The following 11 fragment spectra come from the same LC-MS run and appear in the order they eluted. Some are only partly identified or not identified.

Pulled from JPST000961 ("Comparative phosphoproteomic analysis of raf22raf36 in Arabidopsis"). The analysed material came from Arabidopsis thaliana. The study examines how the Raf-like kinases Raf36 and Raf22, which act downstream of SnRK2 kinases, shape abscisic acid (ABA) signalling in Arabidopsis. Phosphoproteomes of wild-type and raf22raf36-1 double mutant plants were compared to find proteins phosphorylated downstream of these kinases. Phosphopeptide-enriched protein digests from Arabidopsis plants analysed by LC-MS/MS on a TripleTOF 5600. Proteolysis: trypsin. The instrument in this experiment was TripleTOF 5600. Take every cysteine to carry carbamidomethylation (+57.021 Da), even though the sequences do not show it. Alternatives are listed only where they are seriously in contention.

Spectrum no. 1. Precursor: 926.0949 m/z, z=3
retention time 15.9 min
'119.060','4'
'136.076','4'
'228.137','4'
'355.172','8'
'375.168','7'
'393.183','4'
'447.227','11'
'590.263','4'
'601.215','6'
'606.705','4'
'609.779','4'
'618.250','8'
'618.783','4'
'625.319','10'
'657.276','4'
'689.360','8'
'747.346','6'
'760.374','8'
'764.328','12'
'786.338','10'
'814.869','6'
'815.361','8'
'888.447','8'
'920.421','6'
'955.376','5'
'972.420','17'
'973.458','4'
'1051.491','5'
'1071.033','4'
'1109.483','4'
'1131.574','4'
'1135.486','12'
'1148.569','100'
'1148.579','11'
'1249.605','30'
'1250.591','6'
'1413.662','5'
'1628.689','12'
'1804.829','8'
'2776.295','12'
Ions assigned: y4 = 447.23, y6 = 689.36, y8 = 888.45, y9 = 1051.49, y10 = 1148.57, y11 = 1249.61, y11(2+) = 625.32, y15 = 1804.83, b2 = 228.14, b3 = 375.17, b5 = 618.25, b7 = 786.34, b8 = 972.42, b9 = 1135.49, b13 = 1628.69, b5-17 = 601.22, b8-17 = 955.38, precursor-17(3+) = 920.42, int. PAW = 355.17, int. PAWYTQ = 747.35, imm Y = 136.08
Sequence: NIM(ox)ENPAWYTQYTPYQAEISQGR (99%)
Mass error: +1.1 ppm

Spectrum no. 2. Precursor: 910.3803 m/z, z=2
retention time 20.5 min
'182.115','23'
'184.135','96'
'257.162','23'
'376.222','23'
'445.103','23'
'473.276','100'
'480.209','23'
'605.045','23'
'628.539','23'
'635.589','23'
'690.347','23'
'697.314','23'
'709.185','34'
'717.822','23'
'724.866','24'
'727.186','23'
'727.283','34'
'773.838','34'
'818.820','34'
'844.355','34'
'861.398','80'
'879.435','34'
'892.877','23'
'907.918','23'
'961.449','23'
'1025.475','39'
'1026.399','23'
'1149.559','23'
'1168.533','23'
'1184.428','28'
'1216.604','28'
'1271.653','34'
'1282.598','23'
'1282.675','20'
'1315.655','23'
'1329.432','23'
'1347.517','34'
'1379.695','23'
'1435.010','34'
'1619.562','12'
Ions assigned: y3 = 376.22, y4 = 473.28, y8 = 1025.48, y11 = 1282.60, y12 = 1379.70, y12(2+) = 690.35, y13(2+) = 773.84, b11 = 1184.43, b12 = 1347.52, y2-18 = 257.16, b8-98 = 697.31, b9-98 = 844.36, precursor-98(2+) = 861.40
Sequence: SGES(ph)PSGLM(ox)NQYPTQK (90%); else S(ph)GESPSGLM(ox)NQYPTQK (5%)
The fragments leave the site open.
Mass error: -1.9 ppm

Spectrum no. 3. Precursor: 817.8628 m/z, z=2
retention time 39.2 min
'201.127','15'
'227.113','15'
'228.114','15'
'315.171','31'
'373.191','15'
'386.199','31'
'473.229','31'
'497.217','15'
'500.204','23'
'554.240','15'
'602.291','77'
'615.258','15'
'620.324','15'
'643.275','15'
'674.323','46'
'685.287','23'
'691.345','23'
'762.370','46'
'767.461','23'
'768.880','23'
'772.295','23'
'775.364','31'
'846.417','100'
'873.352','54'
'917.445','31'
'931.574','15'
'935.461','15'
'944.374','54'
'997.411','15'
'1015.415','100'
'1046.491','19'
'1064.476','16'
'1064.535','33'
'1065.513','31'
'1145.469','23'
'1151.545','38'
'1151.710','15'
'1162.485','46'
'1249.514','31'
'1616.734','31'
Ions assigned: y7 = 772.30, y8 = 873.35, y9 = 944.37, y10 = 1015.42, y11 = 1162.49, y12 = 1249.51, b2 = 201.13, b3 = 315.17, b4 = 386.20, b5 = 473.23, b7 = 691.35, b8 = 762.37, y8-98 = 775.36, y9-98 = 846.42, y10-98 = 917.45, y10-18 = 997.41, y11-17 = 1145.47, y12-98 = 1151.55, b6-18 = 602.29, b7-17 = 674.32, precursor-98(2+) = 768.88
Sequence: SLNASFAATSANSAS(ph)R (55%); else SLNASFAATSANS(ph)ASR (40%)
The fragments leave the site open.

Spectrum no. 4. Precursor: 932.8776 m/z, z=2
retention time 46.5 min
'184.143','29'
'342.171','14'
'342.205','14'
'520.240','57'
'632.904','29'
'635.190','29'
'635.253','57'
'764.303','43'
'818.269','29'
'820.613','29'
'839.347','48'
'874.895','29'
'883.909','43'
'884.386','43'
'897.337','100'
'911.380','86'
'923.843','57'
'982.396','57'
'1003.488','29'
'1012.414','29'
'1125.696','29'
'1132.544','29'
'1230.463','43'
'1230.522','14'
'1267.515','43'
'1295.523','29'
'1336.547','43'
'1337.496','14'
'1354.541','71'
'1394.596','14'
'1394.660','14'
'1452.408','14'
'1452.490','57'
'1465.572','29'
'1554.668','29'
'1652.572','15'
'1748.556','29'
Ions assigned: y5 = 635.25, y6 = 764.30, y7 = 911.38, y8 = 982.40, y12 = 1452.49, y14 = 1652.57, b11 = 1230.46, y11-98 = 1267.52, y12-98 = 1354.54, y14-17(2+) = 818.27, b10-98 = 1003.49
Sequence: VLAESESS(ph)AFEDQCGR (40%); else VLAESES(ph)SAFEDQCGR (35%); else VLAES(ph)ESSAFEDQCGR (15%)
The fragments leave the site open.

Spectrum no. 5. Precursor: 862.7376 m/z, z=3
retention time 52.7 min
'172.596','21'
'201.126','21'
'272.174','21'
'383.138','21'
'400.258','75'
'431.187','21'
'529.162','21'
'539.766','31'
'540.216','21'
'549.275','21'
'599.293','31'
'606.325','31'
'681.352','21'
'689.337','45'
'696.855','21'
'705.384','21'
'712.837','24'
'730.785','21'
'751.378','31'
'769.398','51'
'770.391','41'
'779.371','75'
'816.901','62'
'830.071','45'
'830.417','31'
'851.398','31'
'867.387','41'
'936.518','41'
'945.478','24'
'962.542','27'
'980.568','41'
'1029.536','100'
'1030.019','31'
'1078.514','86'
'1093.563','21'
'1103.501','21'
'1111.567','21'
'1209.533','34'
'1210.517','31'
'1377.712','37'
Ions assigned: y6 = 779.37, y9 = 1078.51, y9(2+) = 539.77, y12(2+) = 689.34, y15(2+) = 816.90, y18(2+) = 945.48, y20(2+) = 1029.54, b12 = 1209.53, y9-98 = 980.57, y16-18(2+) = 851.40, b6-98 = 599.29, b8-98 = 769.40, b12-98 = 1111.57, precursor-98(3+) = 830.07
Sequence: S(ph)LTM(ox)PAAVSPGTPTTPTTPTT(ph)PRK (35%); else SLT(ph)M(ox)PAAVSPGTPTTPTTPTT(ph)PRK (25%); else SLTM(ox)PAAVS(ph)PGTPTTPTTPTT(ph)PRK (15%)
The fragments leave the site open.

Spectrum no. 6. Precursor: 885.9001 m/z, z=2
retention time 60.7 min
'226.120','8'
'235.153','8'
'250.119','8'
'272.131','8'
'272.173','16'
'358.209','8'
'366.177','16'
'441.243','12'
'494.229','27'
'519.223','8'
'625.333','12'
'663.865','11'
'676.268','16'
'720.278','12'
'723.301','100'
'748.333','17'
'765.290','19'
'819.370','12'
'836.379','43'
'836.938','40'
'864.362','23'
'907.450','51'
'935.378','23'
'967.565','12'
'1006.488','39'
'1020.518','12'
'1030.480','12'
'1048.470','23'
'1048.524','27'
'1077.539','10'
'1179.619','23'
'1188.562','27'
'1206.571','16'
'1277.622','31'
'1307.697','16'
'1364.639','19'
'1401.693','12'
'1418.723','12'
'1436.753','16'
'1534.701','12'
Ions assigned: y3 = 358.21, y6 = 723.30, y7 = 836.38, y9 = 1006.49, y10 = 1077.54, y11 = 1206.57, y12 = 1277.62, y13 = 1364.64, b8 = 765.29, b9 = 864.36, b11 = 1048.47, y4-98 = 441.24, y6-98 = 625.33, y7-17 = 819.37, y11-18 = 1188.56, y12-98 = 1179.62, b7-18 = 676.27, b11-18 = 1030.48
Sequence: GEGYSAEAVALPST(ph)PNK (90%); else GEGYSAEAVALPS(ph)TPNK (10%)
The fragments leave the site open.
Mass error: -0.9 ppm

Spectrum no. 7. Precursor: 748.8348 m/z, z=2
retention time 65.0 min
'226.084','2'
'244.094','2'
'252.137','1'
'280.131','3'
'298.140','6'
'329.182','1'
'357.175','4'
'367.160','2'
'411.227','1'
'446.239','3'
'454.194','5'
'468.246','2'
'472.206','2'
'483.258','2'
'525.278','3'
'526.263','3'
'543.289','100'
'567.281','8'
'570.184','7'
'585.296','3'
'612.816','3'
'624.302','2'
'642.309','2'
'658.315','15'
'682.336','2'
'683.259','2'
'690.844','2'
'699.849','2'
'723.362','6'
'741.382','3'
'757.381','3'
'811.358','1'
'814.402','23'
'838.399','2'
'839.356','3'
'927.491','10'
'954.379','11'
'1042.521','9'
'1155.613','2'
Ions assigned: y4 = 446.24, y5 = 543.29, y6 = 658.32, y7 = 757.38, y8 = 814.40, y9 = 927.49, y10 = 1042.52, y11 = 1155.61, b5 = 570.18, b6 = 683.26, b8 = 839.36, b9 = 954.38, y5-18 = 525.28, y5-17 = 526.26, y12-98(2+) = 612.82, b3-98 = 244.09, b4-98 = 357.18, b5-98 = 472.21, b6-98 = 585.30, b7-98 = 642.31, b8-98 = 741.38, a8 = 811.36, precursor-98(2+) = 699.85
Sequence: SSS(ph)LDLGVDPPSSR (70%); else S(ph)SSLDLGVDPPSSR (15%); else SS(ph)SLDLGVDPPSSR (10%)
The fragments leave the site open.

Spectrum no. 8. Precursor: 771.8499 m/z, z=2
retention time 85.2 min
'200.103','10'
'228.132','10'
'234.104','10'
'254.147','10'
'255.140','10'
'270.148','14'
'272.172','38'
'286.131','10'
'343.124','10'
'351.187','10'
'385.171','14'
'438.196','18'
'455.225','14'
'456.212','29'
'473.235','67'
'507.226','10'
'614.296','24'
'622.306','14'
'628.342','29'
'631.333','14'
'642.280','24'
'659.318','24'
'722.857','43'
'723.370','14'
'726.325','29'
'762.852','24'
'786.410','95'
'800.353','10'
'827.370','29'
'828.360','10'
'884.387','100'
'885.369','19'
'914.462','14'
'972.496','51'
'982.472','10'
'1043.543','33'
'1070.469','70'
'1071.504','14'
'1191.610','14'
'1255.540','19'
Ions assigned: y2 = 272.17, y6 = 726.33, y7 = 827.37, y8 = 884.39, y9 = 1070.47, y11 = 1255.54, b5 = 473.24, b6 = 659.32, y2-17 = 255.14, y6-98 = 628.34, y8-98 = 786.41, y9-98 = 972.50, y10-98 = 1043.54, b3-18 = 270.15, b4-17 = 385.17, b5-18 = 455.23, b5-17 = 456.21, b6-17 = 642.28, b8-17 = 800.35, precursor-98(2+) = 722.86, precursor-18(2+) = 762.85
Sequence: SSLNAWGTSSLS(ph)PR (95%)
Mass error: -1.5 ppm

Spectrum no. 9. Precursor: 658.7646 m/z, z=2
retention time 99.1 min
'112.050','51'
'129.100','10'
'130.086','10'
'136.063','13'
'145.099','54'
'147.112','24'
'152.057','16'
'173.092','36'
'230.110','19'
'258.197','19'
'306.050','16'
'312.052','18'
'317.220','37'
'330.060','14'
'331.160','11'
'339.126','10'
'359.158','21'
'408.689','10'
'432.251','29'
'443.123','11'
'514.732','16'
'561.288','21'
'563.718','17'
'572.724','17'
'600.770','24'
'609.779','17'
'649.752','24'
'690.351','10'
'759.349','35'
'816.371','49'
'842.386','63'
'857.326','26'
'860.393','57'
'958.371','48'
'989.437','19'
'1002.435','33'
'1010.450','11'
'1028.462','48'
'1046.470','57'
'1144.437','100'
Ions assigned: y1 = 147.11, y3 = 317.22, y4 = 432.25, y5 = 561.29, y7 = 857.33, y8 = 958.37, y10 = 1144.44, y10(2+) = 572.72, b2 = 173.09, b3 = 230.11, b4 = 359.16, y1-18 = 129.10, y1-17 = 130.09, y7-98 = 759.35, y8-98 = 860.39, y9-98 = 989.44, y10-98 = 1046.47, y10-18(2+) = 563.72, a2 = 145.10, a4 = 331.16, precursor-98(2+) = 609.78, precursor-18(2+) = 649.75
Sequence: TAGETS(ph)EEDGLK (99%)
Mass error: -2.6 ppm

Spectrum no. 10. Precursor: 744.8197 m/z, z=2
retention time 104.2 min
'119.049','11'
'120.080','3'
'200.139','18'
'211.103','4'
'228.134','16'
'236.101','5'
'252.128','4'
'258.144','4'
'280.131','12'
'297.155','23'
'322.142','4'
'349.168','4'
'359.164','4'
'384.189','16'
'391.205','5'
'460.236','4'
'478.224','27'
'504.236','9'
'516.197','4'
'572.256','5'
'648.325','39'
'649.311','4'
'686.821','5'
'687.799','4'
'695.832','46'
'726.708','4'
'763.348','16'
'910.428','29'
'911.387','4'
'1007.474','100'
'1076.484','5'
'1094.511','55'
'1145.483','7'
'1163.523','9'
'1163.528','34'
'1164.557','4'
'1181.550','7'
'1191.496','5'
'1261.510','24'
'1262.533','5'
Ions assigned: y4 = 478.22, y6 = 648.33, y7 = 763.35, y8 = 910.43, y9 = 1007.47, y9(2+) = 504.24, y10 = 1094.51, y11 = 1261.51, y12(2+) = 687.80, b2 = 228.13, y10-18 = 1076.48, y11-98 = 1163.53, b3-98 = 297.16, b4-98 = 384.19, a2 = 200.14, precursor-98(2+) = 695.83, int. GIS = 258.14, imm F = 120.08
Sequence: NLS(ph)SPFDGISSER (85%); else NLSS(ph)PFDGISSER (15%)
The fragments leave the site open.
Mass error: -3.0 ppm

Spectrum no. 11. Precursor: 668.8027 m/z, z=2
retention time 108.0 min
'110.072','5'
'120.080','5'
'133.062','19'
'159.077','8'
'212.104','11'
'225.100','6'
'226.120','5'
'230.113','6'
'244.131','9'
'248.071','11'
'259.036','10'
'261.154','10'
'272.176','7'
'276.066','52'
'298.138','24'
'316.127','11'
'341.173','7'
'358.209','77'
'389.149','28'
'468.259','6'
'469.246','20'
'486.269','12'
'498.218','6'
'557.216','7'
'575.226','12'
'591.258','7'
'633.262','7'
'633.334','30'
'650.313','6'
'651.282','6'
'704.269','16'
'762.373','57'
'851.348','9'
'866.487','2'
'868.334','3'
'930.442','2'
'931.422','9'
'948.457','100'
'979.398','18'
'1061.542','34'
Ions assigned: y2 = 261.15, y3 = 358.21, y4 = 486.27, y5 = 633.33, y6 = 762.37, y7 = 948.46, y8 = 1061.54, b2 = 276.07, b3 = 389.15, b4 = 575.23, b5 = 704.27, b6 = 851.35, b7 = 979.40, y2-17 = 244.13, y4-18 = 468.26, y4-17 = 469.25, y7-18 = 930.44, y7-17 = 931.42, b4-18 = 557.22, a2 = 248.07, int. PN = 212.10, int. QP = 226.12, int. WE = 316.13, int. WEFQ = 591.26, imm F = 120.08
Sequence: DCLWEFQPNK (99%)
Mass error: -0.7 ppm
Protein match: V-type proton ATPase catalytic subunit A (VHA-A, O23654)
Location: 133-142